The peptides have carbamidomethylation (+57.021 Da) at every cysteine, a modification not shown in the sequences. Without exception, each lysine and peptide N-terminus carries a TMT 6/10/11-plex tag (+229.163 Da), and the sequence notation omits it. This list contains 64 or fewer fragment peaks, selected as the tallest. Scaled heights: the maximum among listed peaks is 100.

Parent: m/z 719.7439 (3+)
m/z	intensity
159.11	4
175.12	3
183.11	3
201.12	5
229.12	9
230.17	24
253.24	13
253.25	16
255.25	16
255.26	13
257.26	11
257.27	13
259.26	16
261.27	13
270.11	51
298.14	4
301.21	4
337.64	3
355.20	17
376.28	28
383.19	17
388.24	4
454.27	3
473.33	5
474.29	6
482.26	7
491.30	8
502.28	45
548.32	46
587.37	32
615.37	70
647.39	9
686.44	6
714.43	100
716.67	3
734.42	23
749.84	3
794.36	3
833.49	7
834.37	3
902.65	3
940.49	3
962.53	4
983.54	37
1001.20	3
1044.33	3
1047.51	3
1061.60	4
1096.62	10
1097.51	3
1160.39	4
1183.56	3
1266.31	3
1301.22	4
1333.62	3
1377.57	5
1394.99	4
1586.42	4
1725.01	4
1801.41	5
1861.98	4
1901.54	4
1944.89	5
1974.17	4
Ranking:
* ASNLVPGDIVEVSVGDK [0.99]
Mods: only the fixed ones
Formula: C89[13C]8H163N21[15N]2O31
Theoretical neutral mass: 2156.2094 Da
Explained intensity: 70%
Protein's organism: Mytilus galloprovincialis
Neutral mass: 2156.210 Da
Fragment matches: {"y1 +K": 376.28, "y2 +D": 491.30, "y3 +G": 548.32, "y4 +V": 647.39, "y5 +S": 734.42, "y6 +V": 833.49, "y7 +E": 962.53, "y8 +V": 1061.60, "b1 +A": 301.21, "b2 +S": 388.24, "b3 +N": 502.28, "b4 +L": 615.37, "b5 +V": 714.43, "b8 +PGD": 983.54, "b9 +I": 1096.62, "a3": 474.29, "a4": 587.37, "a5": 686.44, "internal DI-CO": 201.12, "internal DI": 229.12, "internal PGD": 270.11, "internal PGDI": 383.19, "internal PGDIV": 482.26, "tag ion": 230.17}

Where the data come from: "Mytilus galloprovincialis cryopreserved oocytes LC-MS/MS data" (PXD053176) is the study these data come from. The sample comes from Mytilus galloprovincialis. Sample conditions: material: oocytes; multiplexed conditions: seawater control, DMSO 1.5 M, ethylene glycol 1.5 M, each cryoprotectant with flash freezing or monitored slow freezing; fraction: 4. Proteins were cut into peptides with trypsin. Run on LTQ Orbitrap Elite.